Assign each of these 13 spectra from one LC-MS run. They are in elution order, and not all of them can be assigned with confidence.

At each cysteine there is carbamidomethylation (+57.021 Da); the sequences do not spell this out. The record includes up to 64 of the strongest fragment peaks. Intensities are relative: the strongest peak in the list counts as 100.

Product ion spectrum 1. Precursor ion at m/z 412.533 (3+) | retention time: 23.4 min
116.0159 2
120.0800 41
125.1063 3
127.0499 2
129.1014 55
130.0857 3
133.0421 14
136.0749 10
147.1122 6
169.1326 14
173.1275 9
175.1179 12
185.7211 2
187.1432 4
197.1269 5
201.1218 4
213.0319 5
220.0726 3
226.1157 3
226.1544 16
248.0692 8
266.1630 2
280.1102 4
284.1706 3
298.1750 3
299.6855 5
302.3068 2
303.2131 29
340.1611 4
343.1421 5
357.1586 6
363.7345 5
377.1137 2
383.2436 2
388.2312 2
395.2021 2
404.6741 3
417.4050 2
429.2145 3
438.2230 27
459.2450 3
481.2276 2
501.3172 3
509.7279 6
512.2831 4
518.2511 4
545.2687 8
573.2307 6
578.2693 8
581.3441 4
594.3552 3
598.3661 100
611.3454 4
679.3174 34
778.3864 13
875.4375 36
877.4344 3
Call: LSCPVTCDKR
Conf.: 0.99
Labelled peaks: immonium C(cam) (133.0421) | a(2) (173.1275) | y(1) (175.1179) | b(2) (201.1218) | int PVT (298.1750) | y(2) (303.2131) | y(5)++ (340.1611) | b(3)-H2O (343.1421) | int CPV (357.1586) | int TCD (377.1137) | y(7)-H2O++ (429.2145) | y(7)++ (438.2230) | y(8)-NH3++ (509.7279) | int PVTCD (573.2307) | y(4) (578.2693) | y(5) (679.3174) | y(6) (778.3864) | y(7) (875.4375)

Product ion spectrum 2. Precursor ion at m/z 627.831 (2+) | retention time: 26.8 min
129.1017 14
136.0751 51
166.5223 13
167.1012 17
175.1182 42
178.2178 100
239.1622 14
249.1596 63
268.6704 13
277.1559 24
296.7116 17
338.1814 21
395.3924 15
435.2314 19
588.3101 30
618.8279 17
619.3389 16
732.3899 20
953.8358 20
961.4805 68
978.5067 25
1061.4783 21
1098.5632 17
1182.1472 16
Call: YLSAATGRPYR
Conf.: 0.90
Labelled peaks: immonium Y (136.0751) | y(1) (175.1182) | a(2) (249.1596) | b(2) (277.1559) | y(2) (338.1814) | prec-H2O++ (618.8279) | y(9)-NH3 (961.4805) | y(9) (978.5067)

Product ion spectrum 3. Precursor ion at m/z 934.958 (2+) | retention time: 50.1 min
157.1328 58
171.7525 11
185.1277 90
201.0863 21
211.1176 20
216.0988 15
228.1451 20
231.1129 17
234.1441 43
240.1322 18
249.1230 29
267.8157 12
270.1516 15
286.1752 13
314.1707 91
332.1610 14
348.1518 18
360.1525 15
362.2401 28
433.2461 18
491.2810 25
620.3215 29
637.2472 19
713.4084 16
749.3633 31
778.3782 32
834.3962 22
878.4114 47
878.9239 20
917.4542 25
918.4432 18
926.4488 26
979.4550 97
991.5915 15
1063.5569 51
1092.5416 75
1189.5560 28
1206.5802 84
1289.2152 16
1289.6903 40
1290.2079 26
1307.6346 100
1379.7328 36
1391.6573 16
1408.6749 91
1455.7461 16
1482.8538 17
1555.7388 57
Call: IAEFTTNLTEEEEKSK
Conf.: 0.99
Labelled peaks: a(2) (157.1328) | b(2) (185.1277) | int AE (201.0863) | int TN (216.0988) | int FT-H2O (231.1129) | y(2) (234.1441) | int FT (249.1230) | a(3) (286.1752) | b(3) (314.1707) | int AEF (348.1518) | y(3) (362.2401) | y(4) (491.2810) | y(5) (620.3215) | y(6) (749.3633) | y(13)++ (778.3782) | y(14)-NH3++ (834.3962) | y(7) (878.4114) | prec-NH3++ (926.4488) | y(8) (979.4550) | y(9) (1092.5416) | y(10)-NH3 (1189.5560) | y(10) (1206.5802) | y(11) (1307.6346) | y(12)-NH3 (1391.6573) | y(12) (1408.6749) | y(13) (1555.7388)

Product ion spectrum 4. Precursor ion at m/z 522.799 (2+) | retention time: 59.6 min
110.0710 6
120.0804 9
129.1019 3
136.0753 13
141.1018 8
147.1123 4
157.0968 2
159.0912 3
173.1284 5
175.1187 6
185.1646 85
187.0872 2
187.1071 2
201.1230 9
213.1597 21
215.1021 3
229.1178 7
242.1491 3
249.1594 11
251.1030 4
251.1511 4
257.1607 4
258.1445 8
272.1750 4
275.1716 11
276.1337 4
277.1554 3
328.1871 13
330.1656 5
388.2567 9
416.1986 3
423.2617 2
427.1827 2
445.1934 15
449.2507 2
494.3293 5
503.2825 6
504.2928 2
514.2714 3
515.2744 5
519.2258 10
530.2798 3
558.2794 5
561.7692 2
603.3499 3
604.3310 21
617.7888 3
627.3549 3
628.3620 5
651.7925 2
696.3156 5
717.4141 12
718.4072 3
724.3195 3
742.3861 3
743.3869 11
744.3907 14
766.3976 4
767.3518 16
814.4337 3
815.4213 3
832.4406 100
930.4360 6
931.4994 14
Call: LVDITDIQK
Conf.: 0.99
Labelled peaks: y(1)-H2O (129.1019) | y(1) (147.1123) | a(2) (185.1646) | int VD-CO (187.1071) | int DI-CO (201.1230) | b(2) (213.1597) | int VD (215.1021) | int DI (229.1178) | int IQ (242.1491) | y(2)-H2O (257.1607) | y(2)-NH3 (258.1445) | y(2) (275.1716) | b(3) (328.1871) | int DIT (330.1656) | y(3) (388.2567) | b(4)-H2O (423.2617) | int DITD (445.1934) | y(4) (503.2825) | y(5) (604.3310) | y(6) (717.4141) | y(7)-H2O (814.4337) | y(7)-NH3 (815.4213) | y(7) (832.4406)

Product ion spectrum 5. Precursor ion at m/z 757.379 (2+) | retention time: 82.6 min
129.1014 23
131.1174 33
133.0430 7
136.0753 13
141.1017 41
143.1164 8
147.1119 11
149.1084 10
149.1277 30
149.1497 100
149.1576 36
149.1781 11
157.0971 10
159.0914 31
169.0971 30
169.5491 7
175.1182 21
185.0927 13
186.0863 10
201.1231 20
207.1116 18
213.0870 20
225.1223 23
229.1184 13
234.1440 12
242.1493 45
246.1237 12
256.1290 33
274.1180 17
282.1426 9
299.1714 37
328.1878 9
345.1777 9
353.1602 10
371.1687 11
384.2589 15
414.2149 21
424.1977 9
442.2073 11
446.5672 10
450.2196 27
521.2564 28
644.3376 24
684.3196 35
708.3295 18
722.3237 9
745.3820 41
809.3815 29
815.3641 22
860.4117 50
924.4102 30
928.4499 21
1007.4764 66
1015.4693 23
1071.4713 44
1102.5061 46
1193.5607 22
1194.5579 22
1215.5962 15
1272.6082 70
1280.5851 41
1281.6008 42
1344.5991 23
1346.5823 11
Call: LQGLSSLMYASESK
Conf.: 0.99
Labelled peaks: y(1)-H2O (129.1014) | immonium Y (136.0753) | y(1) (147.1119) | b(2)-NH3 (225.1223) | y(2) (234.1440) | b(2) (242.1493) | b(3)-NH3 (282.1426) | b(3) (299.1714) | y(3)-H2O (345.1777) | y(4) (450.2196) | y(5) (521.2564) | y(6) (684.3196) | y(7) (815.3641) | y(8) (928.4499) | y(9) (1015.4693) | y(10) (1102.5061) | y(11) (1215.5962) | y(12) (1272.6082)

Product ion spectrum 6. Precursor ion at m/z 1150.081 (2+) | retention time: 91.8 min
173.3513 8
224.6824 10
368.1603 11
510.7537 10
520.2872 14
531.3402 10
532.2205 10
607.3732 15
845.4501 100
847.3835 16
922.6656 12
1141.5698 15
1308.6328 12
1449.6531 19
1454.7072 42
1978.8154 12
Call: VTYRPLDPDNYDKDLSFIK
Conf.: 0.60
Close rivals: anything else (prob. 0.40)
Labelled peaks: b(4) (520.2872) | y(5) (607.3732) | b(7) (845.4501) | prec-NH3++ (1141.5698) | b(12) (1449.6531) | y(12) (1454.7072)

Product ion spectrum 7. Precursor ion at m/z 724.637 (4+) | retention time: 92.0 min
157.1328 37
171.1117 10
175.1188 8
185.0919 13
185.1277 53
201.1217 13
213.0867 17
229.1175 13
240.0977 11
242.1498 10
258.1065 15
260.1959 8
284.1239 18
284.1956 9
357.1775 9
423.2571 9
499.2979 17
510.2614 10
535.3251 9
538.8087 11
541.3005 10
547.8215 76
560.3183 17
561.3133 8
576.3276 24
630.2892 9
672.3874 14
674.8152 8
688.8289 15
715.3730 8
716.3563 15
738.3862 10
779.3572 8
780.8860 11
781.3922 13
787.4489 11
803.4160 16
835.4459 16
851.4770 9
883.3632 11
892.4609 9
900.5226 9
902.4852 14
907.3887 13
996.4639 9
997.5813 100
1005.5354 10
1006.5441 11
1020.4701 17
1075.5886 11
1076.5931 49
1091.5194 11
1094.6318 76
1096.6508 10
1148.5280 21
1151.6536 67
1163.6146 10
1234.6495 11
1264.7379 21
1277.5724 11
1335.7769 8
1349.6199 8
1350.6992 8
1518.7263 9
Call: LAVEQLQSHPEAQEALGPPLNIHYLK
Conf.: 0.99
Labelled peaks: a(2) (157.1328) | int AV (171.1117) | b(2) (185.1277) | int VE-CO (201.1217) | int VE (229.1175) | int EQ-H2O (240.0977) | int QL (242.1498) | int EQ (258.1065) | y(2) (260.1959) | b(3) (284.1956) | int VEQ (357.1775) | y(3) (423.2571) | y(8)++ (499.2979) | int PPLNI (535.3251) | b(5) (541.3005) | y(9)++ (547.8215) | y(4) (560.3183) | y(10)++ (576.3276) | b(13)++ (716.3563) | int PLNIHY (738.3862) | b(14)++ (780.8860) | b(14)++ M+1 (781.3922) | y(6) (787.4489) | b(17)-H2O++ (892.4609) | y(7) (900.5226) | y(8) (997.5813) | y(18)-NH3++ (1005.5354) | b(9) (1006.5441) | y(9) (1094.6318) | y(10) (1151.6536) | y(11) (1264.7379) | y(12) (1335.7769)

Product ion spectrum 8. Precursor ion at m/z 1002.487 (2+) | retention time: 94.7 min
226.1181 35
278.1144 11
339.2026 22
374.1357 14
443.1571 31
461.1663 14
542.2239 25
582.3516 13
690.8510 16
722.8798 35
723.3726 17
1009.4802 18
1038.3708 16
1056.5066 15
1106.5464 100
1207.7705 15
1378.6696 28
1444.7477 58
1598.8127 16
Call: (pyro)-QDFSVPQLPHSSSHWLR
Conf.: 0.90
Labelled peaks: int PQ (226.1181) | int PQL (339.2026) | b(3) (374.1357) | b(4)-H2O (443.1571) | b(4) (461.1663) | b(5)-H2O (542.2239) | y(12)++ (722.8798) | y(8) (1009.4802) | y(9) (1106.5464) | y(12) (1444.7477)

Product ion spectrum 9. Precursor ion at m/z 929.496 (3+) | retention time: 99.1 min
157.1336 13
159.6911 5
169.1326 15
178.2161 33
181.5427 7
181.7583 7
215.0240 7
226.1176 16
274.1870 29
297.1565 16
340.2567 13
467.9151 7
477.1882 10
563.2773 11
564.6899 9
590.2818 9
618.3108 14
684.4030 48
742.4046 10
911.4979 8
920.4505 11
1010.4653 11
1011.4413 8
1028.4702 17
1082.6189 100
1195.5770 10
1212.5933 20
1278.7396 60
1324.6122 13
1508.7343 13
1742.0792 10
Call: AIPTVNHSGTFSPQAPVPTTVPVVDVR
Conf.: 0.60
Close rivals: anything else (prob. 0.40)
Labelled peaks: a(2) (157.1336) | int PQ (226.1176) | y(2) (274.1870) | int PQA (297.1565) | y(6) (684.4030) | y(10) (1082.6189) | b(12)-NH3 (1195.5770) | b(12) (1212.5933) | y(12) (1278.7396) | b(15) (1508.7343)

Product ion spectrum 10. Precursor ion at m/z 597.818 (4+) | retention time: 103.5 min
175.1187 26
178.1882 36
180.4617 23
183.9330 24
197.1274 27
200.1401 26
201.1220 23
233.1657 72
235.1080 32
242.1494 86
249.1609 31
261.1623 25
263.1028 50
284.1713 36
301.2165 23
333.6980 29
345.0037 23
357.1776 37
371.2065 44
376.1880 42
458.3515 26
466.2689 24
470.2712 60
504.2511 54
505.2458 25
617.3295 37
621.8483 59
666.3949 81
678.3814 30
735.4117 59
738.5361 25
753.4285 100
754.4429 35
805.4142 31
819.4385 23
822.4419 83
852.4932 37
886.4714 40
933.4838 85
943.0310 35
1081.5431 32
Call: FDLQIQSSNLFDKVSPVVSHK
Conf.: 0.99
Labelled peaks: int PV (197.1274) | int LF-CO (233.1657) | a(2) (235.1080) | int LQ (242.1494) | int LF (261.1623) | b(2) (263.1028) | y(2) (284.1713) | y(6)++ (333.6980) | int DLQ (357.1776) | y(3) (371.2065) | b(3) (376.1880) | y(4) (470.2712) | b(4) (504.2511) | b(5) (617.3295) | y(11)++ (621.8483) | y(6) (666.3949) | y(12)++ (678.3814) | y(13)++ (735.4117) | y(7) (753.4285) | y(15)++ (822.4419) | y(8) (852.4932) | y(16)++ (886.4714)

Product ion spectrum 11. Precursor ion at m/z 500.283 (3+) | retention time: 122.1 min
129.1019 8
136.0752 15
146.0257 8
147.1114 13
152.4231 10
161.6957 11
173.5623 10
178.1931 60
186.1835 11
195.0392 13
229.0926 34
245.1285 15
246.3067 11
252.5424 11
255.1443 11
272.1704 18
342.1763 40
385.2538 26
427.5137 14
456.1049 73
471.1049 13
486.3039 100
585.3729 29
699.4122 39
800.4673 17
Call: NNLPFLTNVTLPR
Conf.: 0.99
Labelled peaks: b(2) (229.0926) | int PF (245.1285) | y(2)-NH3 (255.1443) | y(2) (272.1704) | b(3) (342.1763) | y(3) (385.2538) | y(4) (486.3039) | y(5) (585.3729) | y(6) (699.4122) | y(7) (800.4673)

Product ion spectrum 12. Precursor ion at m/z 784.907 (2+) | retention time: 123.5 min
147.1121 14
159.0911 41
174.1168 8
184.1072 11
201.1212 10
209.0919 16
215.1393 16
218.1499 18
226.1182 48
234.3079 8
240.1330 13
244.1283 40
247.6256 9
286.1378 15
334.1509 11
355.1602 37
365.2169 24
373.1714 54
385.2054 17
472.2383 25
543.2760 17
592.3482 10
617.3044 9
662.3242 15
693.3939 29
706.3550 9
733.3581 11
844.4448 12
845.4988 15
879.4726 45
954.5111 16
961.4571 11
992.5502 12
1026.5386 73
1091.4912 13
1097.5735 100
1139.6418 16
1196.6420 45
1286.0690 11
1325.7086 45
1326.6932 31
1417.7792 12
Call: DKEVAFWTNLFAK
Conf.: 0.99
Labelled peaks: y(1) (147.1121) | immonium W (159.0911) | y(2)-NH3 (201.1212) | y(2) (218.1499) | b(2)-H2O (226.1182) | b(2) (244.1283) | b(3)-H2O (355.1602) | y(3) (365.2169) | b(3) (373.1714) | b(4) (472.2383) | b(5) (543.2760) | y(5) (592.3482) | y(6) (693.3939) | y(7) (879.4726) | y(8) (1026.5386) | y(9) (1097.5735) | y(10) (1196.6420)

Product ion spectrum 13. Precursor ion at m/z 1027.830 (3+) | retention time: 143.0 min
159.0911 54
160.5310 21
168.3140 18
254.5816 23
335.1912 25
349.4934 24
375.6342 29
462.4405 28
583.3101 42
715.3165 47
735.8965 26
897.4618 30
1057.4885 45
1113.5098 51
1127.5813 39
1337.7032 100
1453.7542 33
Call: ERWENPLMGWASTADPLSNMVLTFSTK
Conf.: 0.60
Close rivals: anything else (prob. 0.40)
Labelled peaks: immonium W (159.0911) | y(3) (335.1912) | y(5) (583.3101) | b(5) (715.3165) | b(9) (1113.5098) | y(10) (1127.5813) | y(12) (1337.7032)

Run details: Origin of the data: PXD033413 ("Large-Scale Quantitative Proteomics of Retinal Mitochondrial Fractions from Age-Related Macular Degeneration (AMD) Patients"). Sample origin: Homo sapiens. Conditions of this sample: material: retinal pigment epithelium, organelle-enriched fraction; clinical group: early AMD (Minnesota Grading System stage 2). The proteins underwent trypsin digestion. Instrument of acquisition: Orbitrap Fusion Lumos.